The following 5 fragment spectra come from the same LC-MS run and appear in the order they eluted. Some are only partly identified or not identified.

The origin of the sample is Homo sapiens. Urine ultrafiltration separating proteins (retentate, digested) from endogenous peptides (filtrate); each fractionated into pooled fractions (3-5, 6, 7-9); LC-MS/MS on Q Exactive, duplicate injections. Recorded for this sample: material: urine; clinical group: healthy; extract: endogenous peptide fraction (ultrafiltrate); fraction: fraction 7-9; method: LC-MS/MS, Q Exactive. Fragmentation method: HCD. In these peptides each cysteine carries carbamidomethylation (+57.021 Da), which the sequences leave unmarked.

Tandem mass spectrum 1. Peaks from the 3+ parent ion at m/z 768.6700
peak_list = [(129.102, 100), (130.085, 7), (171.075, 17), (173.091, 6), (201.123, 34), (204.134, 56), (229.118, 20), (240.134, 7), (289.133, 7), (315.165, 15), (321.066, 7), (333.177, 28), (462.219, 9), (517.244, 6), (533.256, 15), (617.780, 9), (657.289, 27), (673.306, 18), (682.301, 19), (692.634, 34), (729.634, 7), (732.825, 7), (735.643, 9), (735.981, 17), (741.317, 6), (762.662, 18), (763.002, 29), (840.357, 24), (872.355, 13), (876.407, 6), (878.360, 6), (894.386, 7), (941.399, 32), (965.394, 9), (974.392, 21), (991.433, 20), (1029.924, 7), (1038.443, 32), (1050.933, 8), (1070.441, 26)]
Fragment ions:
y1-H2O	129.102
y2	204.134
y17+++	692.634
a2	201.123
y8	941.399
y17++	1038.443
prec-NH3+++	763.002
y3	333.177
y11++	657.289
y9	1070.441
y7	840.357
y16++	974.392
b2	229.118
b8	991.433
b11++	682.301
prec-H2O+++	762.662
y18+++ 13C	735.981
y5	533.256
y3-H2O	315.165
y4	462.219
y18+++	735.643
b10++	617.780
y16-H2O++	965.394
b17++	1050.933
y15++	894.386
b12++	732.825
y1-NH3	130.085
y17-NH3++	1029.924
CC internal	321.066
KC internal	289.133
b4	517.244
b7	876.407
y13-H2O++	741.317
Best hit: VEKCCKADDKETCFAEEGK
How sure: 99%
Share of listed intensity explained: 90%
Protein's organism: Homo sapiens

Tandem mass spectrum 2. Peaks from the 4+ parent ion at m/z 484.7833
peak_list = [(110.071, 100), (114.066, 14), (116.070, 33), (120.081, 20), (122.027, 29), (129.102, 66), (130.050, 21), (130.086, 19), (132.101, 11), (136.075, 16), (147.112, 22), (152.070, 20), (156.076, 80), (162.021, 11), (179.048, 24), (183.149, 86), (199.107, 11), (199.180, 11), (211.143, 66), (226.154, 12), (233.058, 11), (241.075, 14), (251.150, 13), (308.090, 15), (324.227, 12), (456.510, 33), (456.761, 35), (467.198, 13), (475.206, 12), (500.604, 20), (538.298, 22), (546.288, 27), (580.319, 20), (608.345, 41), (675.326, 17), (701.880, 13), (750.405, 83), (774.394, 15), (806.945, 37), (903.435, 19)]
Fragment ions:
a2	183.149
y12++	750.405
b2	211.143
y15+++	608.345
y13++	806.945
y15++++ 13C	456.761
y15++++	456.510
y4	546.288
y13+++	538.298
y1-H2O	130.050
y12+++	500.604
y9++	580.319
y7	903.435
y5	675.326
y6	774.394
y11++	701.880
b3	324.227
PK internal	226.154
Best hit: LPILPKDKKEVEIREE
How sure: 99%
Share of listed intensity explained: 51%
Protein's organism: Homo sapiens

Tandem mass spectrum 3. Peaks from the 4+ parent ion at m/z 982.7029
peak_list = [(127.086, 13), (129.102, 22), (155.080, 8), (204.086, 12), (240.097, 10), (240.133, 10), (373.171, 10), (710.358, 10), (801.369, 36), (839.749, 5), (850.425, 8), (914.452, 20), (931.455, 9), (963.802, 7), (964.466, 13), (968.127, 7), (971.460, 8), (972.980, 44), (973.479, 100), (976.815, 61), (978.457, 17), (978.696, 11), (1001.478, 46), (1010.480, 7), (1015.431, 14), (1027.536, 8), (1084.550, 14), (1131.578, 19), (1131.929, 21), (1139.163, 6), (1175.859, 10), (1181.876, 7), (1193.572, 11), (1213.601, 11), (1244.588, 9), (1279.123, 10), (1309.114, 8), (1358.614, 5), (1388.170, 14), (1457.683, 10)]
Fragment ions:
y7	801.369
y8	914.452
b8	1015.431
y10	1084.550
y21++	1193.572
y11	1213.601
b2-H2O	240.097
y15++	850.425
y9	1027.536
Best hit: [Acetyl]-SQKQEEENPAEETGEEKQDTQEKEGILPERAEEA
How sure: 60%
Not ruled out: anything else [40%]

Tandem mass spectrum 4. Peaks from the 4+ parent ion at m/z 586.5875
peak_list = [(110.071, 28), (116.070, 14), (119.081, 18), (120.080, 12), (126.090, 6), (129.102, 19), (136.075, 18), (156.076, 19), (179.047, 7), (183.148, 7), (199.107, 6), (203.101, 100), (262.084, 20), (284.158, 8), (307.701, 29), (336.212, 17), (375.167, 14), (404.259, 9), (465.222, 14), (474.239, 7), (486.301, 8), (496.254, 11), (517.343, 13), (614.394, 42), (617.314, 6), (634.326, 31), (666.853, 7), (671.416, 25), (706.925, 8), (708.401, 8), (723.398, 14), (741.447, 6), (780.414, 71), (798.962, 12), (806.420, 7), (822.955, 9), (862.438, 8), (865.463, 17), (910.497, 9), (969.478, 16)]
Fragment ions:
b14++	780.414
y5	614.394
b6	634.326
y5++	307.701
y6	671.416
y1-H2O	129.102
b16++	865.463
y6++	336.212
b13++	723.398
y4	517.343
imm F	120.080
y14++	798.962
y3	404.259
b8	862.438
b12++	666.853
b11++	617.314
y13++	741.447
Best hit: FRSGSVIDQSRVLNLGPITRK
How sure: 99%
Share of listed intensity explained: 48%
Protein's organism: Homo sapiens

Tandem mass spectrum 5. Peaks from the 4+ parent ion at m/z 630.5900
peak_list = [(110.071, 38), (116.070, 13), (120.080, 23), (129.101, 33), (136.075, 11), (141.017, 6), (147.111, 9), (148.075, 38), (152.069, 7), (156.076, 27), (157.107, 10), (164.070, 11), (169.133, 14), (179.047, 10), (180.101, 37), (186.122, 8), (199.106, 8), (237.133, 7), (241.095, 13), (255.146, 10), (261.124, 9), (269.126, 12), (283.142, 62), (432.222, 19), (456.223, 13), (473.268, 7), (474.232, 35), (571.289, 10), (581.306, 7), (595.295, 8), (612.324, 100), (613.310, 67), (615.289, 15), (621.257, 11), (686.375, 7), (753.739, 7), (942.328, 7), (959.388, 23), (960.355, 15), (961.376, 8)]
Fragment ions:
y3-NH3++	180.101
y1-H2O	129.101
imm F	120.080
b2	261.124
y1	147.111
y6	686.375
y20+++	753.739
y4	473.268
Best hit: LM[Oxidation]IEQNTKSPLFMGKVVNPTQK
How sure: 45%
Not ruled out: LMIEQNTKSPLFM[Oxidation]GKVVNPTQK [15%]; anything else [40%]